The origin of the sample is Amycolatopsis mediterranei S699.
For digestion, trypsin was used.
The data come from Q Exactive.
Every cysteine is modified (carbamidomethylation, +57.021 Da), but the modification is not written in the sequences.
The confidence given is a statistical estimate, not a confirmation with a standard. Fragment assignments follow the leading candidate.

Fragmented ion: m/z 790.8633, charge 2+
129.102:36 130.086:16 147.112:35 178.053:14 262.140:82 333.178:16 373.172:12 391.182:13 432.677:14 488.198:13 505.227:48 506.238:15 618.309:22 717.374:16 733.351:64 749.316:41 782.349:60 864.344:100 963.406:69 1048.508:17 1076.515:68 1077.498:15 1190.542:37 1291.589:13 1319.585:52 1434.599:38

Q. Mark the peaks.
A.
147.112: y1
262.140: y2
391.182: y3
505.227: y4
618.309: y5
717.374: y6
733.351: y12 2+
506.238: b4
749.316: b6
864.344: b7
432.677: b7 2+
963.406: b8
1076.515: b9
1190.542: b10
1319.585: b11
1434.599: b12
129.102: y1-H2O
130.086: y1-NH3
373.172: y3-H2O
488.198: y4-NH3
1291.589: y11-H2O
1048.508: a9
782.349: precursor-NH3 2+

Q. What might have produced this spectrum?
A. DRYAQDDVLNEDK
Estimated confidence: confident

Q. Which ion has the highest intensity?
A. It is b7 at m/z 864.344: the first 7 residues (DRYAQDD), charge 1+.

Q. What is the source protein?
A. Inosine-5'-monophosphate dehydrogenase (guaB, A0A9R0NRH9), residues 416 to 428.